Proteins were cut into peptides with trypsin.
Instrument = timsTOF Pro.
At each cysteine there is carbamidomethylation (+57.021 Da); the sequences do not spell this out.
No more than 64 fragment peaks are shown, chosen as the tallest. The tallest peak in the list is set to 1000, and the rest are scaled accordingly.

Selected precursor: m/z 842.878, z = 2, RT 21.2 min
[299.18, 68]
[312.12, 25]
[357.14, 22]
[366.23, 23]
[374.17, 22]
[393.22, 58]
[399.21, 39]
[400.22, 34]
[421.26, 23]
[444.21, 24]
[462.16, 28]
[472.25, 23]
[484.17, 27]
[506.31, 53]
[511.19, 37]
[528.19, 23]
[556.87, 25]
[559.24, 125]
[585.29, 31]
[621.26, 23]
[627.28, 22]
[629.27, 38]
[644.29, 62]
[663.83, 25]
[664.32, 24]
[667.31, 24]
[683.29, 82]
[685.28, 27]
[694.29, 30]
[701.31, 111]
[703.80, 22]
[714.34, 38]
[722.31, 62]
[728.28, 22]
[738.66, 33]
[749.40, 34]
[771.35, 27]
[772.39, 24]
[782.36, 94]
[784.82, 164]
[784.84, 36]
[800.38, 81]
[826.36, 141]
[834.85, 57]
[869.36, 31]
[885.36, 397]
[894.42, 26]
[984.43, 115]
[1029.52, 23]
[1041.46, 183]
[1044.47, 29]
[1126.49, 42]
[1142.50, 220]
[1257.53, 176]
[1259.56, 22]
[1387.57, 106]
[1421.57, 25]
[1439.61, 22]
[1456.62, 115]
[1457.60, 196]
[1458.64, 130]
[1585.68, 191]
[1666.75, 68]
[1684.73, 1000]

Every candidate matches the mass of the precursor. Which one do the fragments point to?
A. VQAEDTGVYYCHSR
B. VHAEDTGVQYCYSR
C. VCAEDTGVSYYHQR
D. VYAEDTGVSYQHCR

The peptide is VQAEDTGVYYCHSR (A). Matched b and y ions stand at 16 for A, 1 for B, 1 for C and 1 for D.

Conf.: 99%
Explained peaks:
p 1684.73
y6 885.36
y9 1142.50
y12 1457.60
y13 1585.68
y8 1041.46
y10 1257.53
y13-17^2 784.82
y4 559.24
y7 984.43
b7 701.31
b8-18 782.36
b7-18 683.29
b8 800.38
b3 299.18
b6 644.29
y5 722.31
b10 1126.49
y3 399.21
y10^2 629.27
y11-17^2 685.28
y12-18 1439.61
b12-17^2 703.80